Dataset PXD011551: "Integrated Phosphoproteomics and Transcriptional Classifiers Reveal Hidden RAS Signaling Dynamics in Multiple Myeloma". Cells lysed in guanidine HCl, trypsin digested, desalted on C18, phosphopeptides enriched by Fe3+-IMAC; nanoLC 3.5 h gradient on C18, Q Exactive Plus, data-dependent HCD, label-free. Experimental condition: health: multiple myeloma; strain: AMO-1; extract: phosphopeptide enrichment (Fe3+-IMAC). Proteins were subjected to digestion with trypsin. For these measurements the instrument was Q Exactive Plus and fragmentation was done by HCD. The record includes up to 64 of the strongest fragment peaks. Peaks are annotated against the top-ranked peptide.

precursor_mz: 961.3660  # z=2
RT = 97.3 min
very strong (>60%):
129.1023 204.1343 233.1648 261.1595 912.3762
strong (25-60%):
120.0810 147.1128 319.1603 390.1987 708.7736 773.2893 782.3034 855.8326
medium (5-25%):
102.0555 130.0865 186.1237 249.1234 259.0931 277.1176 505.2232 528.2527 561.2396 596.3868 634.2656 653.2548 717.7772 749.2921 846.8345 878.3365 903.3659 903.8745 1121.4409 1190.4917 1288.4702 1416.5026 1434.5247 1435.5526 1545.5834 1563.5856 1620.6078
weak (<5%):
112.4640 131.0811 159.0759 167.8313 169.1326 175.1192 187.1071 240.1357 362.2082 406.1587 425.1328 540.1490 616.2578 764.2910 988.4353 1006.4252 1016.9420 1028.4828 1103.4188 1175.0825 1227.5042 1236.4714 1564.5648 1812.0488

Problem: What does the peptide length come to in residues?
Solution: It has 16 residues.

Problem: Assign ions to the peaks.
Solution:
147.1128  y1 +K
204.1343  y2 +G
319.1603  y3 +D
505.2232  y5 +DA
634.2656  y6 +E
749.2921  y7 +D
878.3365  y8 +E
1006.4252  y9 +K
1121.4409  y10 +D
561.2396  y10++
1236.4714  y11 +D
261.1595  b2 +LF
390.1987  b3 +E
1288.4702  b10
129.1023  y1-H2O
130.0865  y1-NH3
186.1237  y2-H2O
187.1071  y2-NH3
616.2578  y6-H2O
988.4353  y9-H2O
653.2548  y12-H3PO4++
1434.5247  y13-H3PO4
1563.5856  y14-H3PO4
782.3034  y14-H3PO4++
855.8326  y15-H3PO4++
1190.4917  b10-H3PO4
717.7772  b12-H3PO4++
1620.6078  b14-H3PO4
233.1648  a2
362.2082  a3
912.3762  precursor-H3PO4++
249.1234  FE-CO internal
259.0931  EE internal
277.1176  FE internal
406.1587  FEE internal
102.0555  immonium E
120.0810  immonium F

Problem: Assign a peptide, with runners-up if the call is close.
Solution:
1. LFEES[Phospho]DDKEDEDADGK, probability 99%

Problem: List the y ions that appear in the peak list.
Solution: y1, y2, y3, y5, y6, y7, y8, y9, y10 and y11.

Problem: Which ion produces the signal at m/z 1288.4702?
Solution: m/z 1288.4702 corresponds to b10, i.e. the first 10 residues (LFEESDDKED), charge 1+.